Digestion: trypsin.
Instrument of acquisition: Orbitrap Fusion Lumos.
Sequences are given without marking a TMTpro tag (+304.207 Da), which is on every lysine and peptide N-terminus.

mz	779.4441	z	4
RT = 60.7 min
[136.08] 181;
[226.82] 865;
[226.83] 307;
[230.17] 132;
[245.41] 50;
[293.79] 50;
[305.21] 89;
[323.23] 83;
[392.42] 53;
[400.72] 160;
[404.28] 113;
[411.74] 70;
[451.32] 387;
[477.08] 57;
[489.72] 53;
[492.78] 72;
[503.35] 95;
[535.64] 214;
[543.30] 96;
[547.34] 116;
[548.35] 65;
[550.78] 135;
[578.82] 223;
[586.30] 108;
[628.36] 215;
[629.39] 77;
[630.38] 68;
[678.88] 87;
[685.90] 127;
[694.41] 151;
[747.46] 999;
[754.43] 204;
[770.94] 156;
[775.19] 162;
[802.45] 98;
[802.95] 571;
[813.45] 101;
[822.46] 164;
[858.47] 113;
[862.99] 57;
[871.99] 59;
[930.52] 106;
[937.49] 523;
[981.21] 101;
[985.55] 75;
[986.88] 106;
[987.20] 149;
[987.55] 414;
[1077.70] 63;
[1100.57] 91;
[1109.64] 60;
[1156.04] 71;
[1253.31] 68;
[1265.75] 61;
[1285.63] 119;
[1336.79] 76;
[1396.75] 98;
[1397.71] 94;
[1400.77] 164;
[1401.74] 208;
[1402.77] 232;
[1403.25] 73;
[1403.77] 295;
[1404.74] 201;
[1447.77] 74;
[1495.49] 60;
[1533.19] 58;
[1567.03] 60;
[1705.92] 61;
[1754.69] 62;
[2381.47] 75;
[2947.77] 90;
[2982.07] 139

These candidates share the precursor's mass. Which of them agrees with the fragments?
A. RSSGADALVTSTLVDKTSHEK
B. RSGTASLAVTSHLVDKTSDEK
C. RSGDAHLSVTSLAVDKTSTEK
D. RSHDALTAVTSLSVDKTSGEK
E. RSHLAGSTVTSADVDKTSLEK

D

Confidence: confident, 99%
Ion assignments: 305.21 whole tag, 400.72 b4++, 451.32 y1, 492.78 b6++, 543.30 b7++, 548.35 b2, 578.82 b8++, 628.36 b9++, 629.39 y6++, 678.88 b10++, 770.94 y9-H2O++, 775.19 prec-NH3++++, 813.45 b13-H2O++, 822.46 b13++, 862.99 b14-H2O++, 871.99 b14++, 930.52 y12++